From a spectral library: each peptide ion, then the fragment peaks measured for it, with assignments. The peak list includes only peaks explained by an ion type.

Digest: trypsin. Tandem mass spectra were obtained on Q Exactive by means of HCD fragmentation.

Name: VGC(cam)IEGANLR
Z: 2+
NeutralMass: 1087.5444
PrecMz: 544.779
peak_mz: [86.097,129.102,133.042,157.096,175.118,190.064,218.058,243.132,246.126,274.120,288.202,289.131,317.126,331.141,403.163,430.209,457.728,460.182,466.732,473.279,530.302,641.329,659.343,772.427,932.457,989.478]
relInt: [0.158,0.044,0.360,0.093,0.053,0.015,0.132,0.018,0.235,0.080,0.016,0.098,0.471,0.044,0.013,0.017,0.062,0.032,0.085,0.052,0.594,0.038,1.000,0.478,0.082,0.267]
assignment: ["imm L/I","a2","imm C(cam)","b2","y1","internal GC(cam)-CO","internal GC(cam)","internal IE","internal C(cam)I-CO","internal C(cam)I","y2","a3","b3","internal GC(cam)I","internal C(cam)IE","b4","y8-H2O++","internal GC(cam)IE","y8++","y4","y5","y6-H2O","y6","y7","y8","y9"]
Est. probability: 99%

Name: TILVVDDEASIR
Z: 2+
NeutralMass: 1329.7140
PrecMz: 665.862
peak_mz: [102.055,158.092,159.076,173.128,175.118,185.164,187.143,199.179,201.123,213.159,215.138,227.174,328.223,399.294,427.291,446.271,575.312,690.339,805.364,904.432,1003.500,1116.584]
relInt: [0.057,0.081,0.053,0.097,0.244,0.267,1.000,0.096,0.094,0.215,0.911,0.096,0.540,0.054,0.122,0.065,0.138,0.196,0.458,0.959,0.505,0.542]
assignment: ["imm E","y1-NH3","internal AS","internal SI-CO","y1","internal LV-CO","a2","internal IL-CO","internal SI","internal LV","b2","internal IL","b3","a4","b4","y4","y5","y6","y7","y8","y9","y10"]
Est. probability: 99%

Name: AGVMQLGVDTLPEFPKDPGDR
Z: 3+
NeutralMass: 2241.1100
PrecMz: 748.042
peak_mz: [175.118,228.133,244.128,260.105,270.180,359.173,444.218,487.234,579.280,600.318,686.345,714.342,743.859,784.391,793.393,821.903,878.446,931.456,933.466,933.963,942.472,1157.553]
relInt: [0.151,0.330,0.099,0.130,0.093,0.086,1.000,0.074,0.288,0.102,0.073,0.103,0.144,0.177,0.062,0.419,0.237,0.056,0.049,0.110,0.094,0.496]
assignment: ["y1","b3","internal KD","internal MQ","internal LGV","b4","y4","b5","y10++","b6","y12++","internal PEFPKD","y13++","y7","y14++","y15++","y16++","y8","y17-H2O++","y17-NH3++","y17++","y10"]
Est. probability: 99%